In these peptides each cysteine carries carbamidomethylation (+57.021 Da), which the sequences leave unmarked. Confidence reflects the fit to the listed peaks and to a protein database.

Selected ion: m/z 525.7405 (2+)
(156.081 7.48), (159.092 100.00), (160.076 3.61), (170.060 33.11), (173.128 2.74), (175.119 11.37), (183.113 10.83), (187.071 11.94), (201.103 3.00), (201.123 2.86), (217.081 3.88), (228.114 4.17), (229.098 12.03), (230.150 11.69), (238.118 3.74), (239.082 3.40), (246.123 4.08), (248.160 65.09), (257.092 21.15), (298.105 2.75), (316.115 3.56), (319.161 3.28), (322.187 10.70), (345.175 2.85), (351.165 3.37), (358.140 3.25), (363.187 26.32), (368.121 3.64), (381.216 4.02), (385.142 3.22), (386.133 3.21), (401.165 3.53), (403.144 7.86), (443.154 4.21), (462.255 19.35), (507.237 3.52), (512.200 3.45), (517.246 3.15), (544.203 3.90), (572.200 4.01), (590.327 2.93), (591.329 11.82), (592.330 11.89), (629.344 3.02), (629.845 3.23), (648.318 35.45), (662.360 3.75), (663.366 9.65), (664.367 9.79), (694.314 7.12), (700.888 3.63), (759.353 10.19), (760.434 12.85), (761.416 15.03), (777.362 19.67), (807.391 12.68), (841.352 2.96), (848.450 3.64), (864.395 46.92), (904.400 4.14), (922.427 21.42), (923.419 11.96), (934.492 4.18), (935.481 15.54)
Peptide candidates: {"WSEGEVDTK": "confident, 99%"}
Precursor mass error: -0.1 ppm; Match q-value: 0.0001; Taxon: Pseudomonas aeruginosa; Neutral mass: 1049.466 Da; Order taken from the database: G4-E5, T8-K9
Labelled peaks:
y2 +TK: 248.16
y3 +D: 363.19
y4 +V: 462.26
y6 +GE: 648.32
y7 +E: 777.36
y8 +S: 864.40
y2-H2O: 230.15
y3-H2O: 345.18
y7-H2O: 759.35
a2: 246.12
int. EG: 187.07
int. SE: 217.08
int. EGE-H2O: 298.11
int. EGE: 316.12
int. GEVD: 401.17
int. SEGE: 403.14
imm W: 159.09

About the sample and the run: Organism of origin: Pseudomonas aeruginosa PAO1. The peptides result from digestion with trypsin. The spectra were recorded on Q Exactive.